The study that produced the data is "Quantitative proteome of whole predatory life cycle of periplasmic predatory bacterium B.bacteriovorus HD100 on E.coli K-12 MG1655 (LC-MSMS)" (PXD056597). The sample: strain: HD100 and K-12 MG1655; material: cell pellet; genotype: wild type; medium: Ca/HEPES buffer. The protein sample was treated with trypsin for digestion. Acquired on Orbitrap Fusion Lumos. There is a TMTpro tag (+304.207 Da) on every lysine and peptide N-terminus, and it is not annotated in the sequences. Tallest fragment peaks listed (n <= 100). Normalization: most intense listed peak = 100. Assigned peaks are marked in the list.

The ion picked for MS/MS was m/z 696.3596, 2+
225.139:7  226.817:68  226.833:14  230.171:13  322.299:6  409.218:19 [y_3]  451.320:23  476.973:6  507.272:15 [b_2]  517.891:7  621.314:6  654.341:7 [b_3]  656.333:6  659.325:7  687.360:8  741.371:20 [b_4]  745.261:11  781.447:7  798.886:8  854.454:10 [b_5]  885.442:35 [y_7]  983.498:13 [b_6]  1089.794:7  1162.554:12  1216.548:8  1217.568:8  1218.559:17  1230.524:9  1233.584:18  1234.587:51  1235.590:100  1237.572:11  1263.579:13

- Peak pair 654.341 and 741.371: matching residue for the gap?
  The interval measures 87.030 and matches serine (S), residue mass 87.032.

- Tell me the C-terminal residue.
  It is arginine (R).

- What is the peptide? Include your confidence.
  SDFSLEFSR - 95%

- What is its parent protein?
  Chromosome partitioning protein parA (parA, Q6MND2), residues 229 to 237.